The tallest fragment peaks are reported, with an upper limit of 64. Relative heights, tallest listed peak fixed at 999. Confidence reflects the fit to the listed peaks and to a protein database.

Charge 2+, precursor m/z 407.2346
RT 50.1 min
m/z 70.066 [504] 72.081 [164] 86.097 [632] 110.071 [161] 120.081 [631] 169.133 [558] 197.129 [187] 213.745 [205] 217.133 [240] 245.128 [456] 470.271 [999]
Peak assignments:
70.066,immonium P
72.081,immonium V
120.081,immonium F
169.133,int(PV-CO)
197.129,int(PV)
217.133,a2
245.128,b2
470.271,y4
Rank 1: FPVPTPR (fairly confident, 90%)
Mods: none | Error: +0.2 ppm | Explained intensity: 79% | Cleavages seen: 2 of 6 | Source protein: Guanylate kinase (gmk, A0AAJ5VEB2) | Position in protein: 110-116 | Order not fixed by the main ion series: F1-P2, P4-R7

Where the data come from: The sample originates from Microbacterium sp. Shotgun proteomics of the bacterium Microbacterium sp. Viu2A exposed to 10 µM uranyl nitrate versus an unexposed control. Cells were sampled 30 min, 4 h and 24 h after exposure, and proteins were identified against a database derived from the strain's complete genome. Sample details: strain: Viu2A. Enzyme used for proteolysis: trypsin. Acquisition instrument: Q Exactive HF.